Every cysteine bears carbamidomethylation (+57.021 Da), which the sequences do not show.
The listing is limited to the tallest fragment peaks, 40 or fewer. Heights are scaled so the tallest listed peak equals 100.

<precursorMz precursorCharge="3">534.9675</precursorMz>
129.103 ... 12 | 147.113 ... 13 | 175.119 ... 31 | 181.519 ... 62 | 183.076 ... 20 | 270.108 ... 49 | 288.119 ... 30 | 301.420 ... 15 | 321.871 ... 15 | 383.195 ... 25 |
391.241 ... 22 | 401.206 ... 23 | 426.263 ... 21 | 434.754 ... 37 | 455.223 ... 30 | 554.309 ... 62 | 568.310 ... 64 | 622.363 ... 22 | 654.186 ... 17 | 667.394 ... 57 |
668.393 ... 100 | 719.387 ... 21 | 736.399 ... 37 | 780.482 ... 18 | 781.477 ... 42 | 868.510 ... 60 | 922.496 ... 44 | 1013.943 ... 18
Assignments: y1 +K 147.113, y6 622.363, y7 +N 736.399, y9 +SV 922.496, b4 455.223, b5 +L 568.310, y1-H2O 129.103
Peptide candidates:
1. KDPNLLSVNSGAFLK, 0.90
Formula: C72H119N19O22
Precursor mass error: +1.8 ppm
Explained intensity: 23%
Cleavages seen: 6 of 14
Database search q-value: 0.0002
Protein: Tetratricopeptide repeat-containing protein (TGME49_255340, A0A125YQ18)
Protein's organism: Toxoplasma gondii
Neutral mass: 1601.881 Da
Residues the ladder does not order: K1-N4, S7-V8, S10-L14

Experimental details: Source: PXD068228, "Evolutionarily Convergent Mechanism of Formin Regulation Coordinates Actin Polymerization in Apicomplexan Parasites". The sample is from Toxoplasma gondii ME49. Recorded for this sample: strain: ME49; extract: in-gel tryptic digest. The digestion used trypsin. Instrument for these spectra: Orbitrap Eclipse.